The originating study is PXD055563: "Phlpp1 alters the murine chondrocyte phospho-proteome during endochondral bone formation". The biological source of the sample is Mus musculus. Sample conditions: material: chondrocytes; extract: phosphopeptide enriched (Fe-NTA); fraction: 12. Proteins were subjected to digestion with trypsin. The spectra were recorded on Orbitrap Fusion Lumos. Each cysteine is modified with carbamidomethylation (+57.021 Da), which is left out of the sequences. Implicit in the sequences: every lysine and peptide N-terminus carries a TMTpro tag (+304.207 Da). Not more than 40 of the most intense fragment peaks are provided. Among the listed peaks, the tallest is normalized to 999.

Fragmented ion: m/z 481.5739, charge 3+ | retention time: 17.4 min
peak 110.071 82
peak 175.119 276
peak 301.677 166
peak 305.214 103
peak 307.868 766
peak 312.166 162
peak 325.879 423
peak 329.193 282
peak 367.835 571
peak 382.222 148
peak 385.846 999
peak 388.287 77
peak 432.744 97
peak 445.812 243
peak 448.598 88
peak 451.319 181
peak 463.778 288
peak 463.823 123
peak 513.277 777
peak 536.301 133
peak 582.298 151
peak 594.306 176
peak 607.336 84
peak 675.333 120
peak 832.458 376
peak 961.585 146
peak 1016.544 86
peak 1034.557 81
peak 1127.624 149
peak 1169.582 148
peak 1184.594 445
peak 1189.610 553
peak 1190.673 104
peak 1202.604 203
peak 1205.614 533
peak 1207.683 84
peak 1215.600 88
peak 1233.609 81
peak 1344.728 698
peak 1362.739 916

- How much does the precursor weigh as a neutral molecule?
  The value is 1441.700 Da, the product of (m/z − 1.00728) and 3.

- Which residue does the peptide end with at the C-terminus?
  It is arginine (R).

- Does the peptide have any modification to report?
  Yes. Mods: phosphorylation on S6.

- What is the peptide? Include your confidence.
  * SSGARS[Phospho]PSPGR - 0.98

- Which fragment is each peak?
  175.119 [y1]; 329.193 [y3]; 513.277 [y5]; 536.301 [b3]; 607.336 [b4]; 382.222 [b5^2]; 312.166 [y3-17]; 582.298 [y6-98]; 832.458 [b6-98]; 1016.544 [b8-98]; 305.214 [cleaved tag]